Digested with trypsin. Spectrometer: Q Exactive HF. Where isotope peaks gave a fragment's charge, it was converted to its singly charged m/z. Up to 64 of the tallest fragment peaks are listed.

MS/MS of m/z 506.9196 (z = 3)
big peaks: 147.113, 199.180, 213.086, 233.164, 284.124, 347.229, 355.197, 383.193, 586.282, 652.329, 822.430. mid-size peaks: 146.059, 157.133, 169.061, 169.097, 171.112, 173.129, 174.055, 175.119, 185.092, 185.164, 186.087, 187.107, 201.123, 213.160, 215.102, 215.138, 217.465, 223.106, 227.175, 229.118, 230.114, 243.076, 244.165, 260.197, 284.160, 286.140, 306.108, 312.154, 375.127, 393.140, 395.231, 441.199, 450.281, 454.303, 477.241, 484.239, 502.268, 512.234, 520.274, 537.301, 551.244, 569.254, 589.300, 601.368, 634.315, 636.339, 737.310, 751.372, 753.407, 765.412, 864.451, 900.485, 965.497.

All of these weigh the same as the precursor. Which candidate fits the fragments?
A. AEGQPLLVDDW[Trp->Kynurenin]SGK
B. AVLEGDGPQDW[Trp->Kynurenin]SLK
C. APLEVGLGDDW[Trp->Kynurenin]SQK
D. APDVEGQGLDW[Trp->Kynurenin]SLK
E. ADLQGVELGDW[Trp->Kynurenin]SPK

Answer D: APDVEGQGLDW[Trp->Kynurenin]SLK. The b and y ion matches total 1 for A, 6 for B, 2 for C, 12 for D and 2 for E.

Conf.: fairly high, 90%
Explained peaks: 147.11 -> y1 | 260.20 -> y2 | 347.23 -> y3 | 537.30 -> y4 | 652.33 -> y5 | 765.41 -> y6 | 822.43 -> y7 | 169.10 -> b2 | 284.12 -> b3 | 383.19 -> b4 | 512.23 -> b5 | 569.25 -> b6 | 520.27 -> y4-NH3 | 634.32 -> y5-H2O | 551.24 -> b6-H2O | 737.31 -> b8-NH3 | 355.20 -> a4 | 484.24 -> a5 | 286.14 -> int(VEG) | 312.15 -> int(PDV) | 375.13 -> int(DW[Trp->Kynurenin]S-H2O) | 393.14 -> int(DW[Trp->Kynurenin]S) | 441.20 -> int(PDVE)